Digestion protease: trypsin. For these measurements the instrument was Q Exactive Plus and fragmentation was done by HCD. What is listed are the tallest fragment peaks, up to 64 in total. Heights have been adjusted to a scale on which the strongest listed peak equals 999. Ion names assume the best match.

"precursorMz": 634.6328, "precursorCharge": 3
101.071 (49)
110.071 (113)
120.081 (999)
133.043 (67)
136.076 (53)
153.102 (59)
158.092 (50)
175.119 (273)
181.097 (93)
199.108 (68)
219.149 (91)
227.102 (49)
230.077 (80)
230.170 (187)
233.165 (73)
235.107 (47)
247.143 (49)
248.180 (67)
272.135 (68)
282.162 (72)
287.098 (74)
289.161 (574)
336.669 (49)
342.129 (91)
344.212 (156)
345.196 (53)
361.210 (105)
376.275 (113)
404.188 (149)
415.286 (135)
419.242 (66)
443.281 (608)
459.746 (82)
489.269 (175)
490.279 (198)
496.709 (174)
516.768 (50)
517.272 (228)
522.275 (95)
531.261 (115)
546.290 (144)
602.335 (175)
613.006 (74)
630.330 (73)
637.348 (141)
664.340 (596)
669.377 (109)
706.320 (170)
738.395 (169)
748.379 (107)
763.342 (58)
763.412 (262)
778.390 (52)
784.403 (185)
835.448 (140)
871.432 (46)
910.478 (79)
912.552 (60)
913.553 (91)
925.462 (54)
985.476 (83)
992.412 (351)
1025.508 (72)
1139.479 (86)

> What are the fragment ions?
- 101.071: imm. Q
- 120.081: imm. F
- 133.043: imm. C(cam)
- 158.092: y1-NH3
- 175.119: y1
- 219.149: internal FV-CO
- 230.077: internal ND
- 230.170: whole tag
- 247.143: internal FV
- 272.135: y2-NH3
- 287.098: internal GND
- 289.161: y2
- 361.210: b1
- 404.188: y3
- 489.269: b2
- 517.272: y4
- 546.290: b3
- 664.340: y5
- 706.320: b4
- 763.342: b5
- 763.412: y6
- 910.478: y7
- 992.412: b7
- 1025.508: y8
- 1139.479: b8

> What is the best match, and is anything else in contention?
1) [TMT6plex]-MQGC[Carbamidomethyl]GNDFVFIDNR, probability 0.99

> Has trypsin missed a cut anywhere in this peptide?
None.

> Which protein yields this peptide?
Diaminopimelate epimerase (dapF, A0A6P1ZCQ3), residues 1 to 14.

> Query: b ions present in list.
b1, b2, b3, b4, b5, b7 and b8.

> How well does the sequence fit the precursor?
Error +0.1 ppm vs. calculated m/z 634.6327.